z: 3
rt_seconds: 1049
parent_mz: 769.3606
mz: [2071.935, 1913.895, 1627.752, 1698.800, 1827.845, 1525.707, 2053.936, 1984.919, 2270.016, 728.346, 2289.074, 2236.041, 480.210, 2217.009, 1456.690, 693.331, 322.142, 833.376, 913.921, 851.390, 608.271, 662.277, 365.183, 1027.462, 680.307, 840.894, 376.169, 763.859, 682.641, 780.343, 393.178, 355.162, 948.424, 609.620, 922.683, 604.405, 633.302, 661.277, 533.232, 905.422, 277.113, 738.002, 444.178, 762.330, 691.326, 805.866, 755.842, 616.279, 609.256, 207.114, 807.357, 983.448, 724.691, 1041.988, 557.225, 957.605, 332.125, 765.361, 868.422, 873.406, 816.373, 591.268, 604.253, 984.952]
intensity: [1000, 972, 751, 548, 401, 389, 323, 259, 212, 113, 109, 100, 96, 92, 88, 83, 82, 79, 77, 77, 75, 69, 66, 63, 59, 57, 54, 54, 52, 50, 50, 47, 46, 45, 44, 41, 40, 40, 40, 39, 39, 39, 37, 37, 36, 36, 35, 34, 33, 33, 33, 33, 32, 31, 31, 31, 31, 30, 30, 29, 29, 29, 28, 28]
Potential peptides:
1. AYSASQATAASNAASSSRSTSSSR	high, 90%
Modifications: none; Molecular formula: C89H148N32O40; Precursor error: +3.0 ppm; From protein: Fibroin 2A (A0A8K1SRZ6); Location: 1590-1613; Precursor neutral mass: 2305.060 Da; Residues the ladder does not order: A1-Y2, A10-R24
Identified fragments: 2071.935 y22, 1913.895 y20, 1627.752 y17, 1698.800 y18, 2053.936 y22-H2O, 1984.919 y21, 728.346 y15²⁺, 480.210 b5, 2217.009 y23-H2O, 322.142 b3, 833.376 b9-H2O, 913.921 y19²⁺, 851.390 b9, 608.271 b6, 662.277 b7-NH3, 365.183 a4, 1027.462 y22-H2O²⁺, 840.894 y18-H2O²⁺, 763.859 y16²⁺, 780.343 b8, 393.178 b4, 905.422 y19-NH3²⁺, 762.330 b8-H2O, 691.326 y22³⁺, 805.866 y17-NH3²⁺, 207.114 a2

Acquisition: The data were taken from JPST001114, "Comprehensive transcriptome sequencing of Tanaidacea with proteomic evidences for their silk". Species of origin: Zeuxo ezoensis. Protease: trypsin. Spectra were acquired on timsTOF Pro.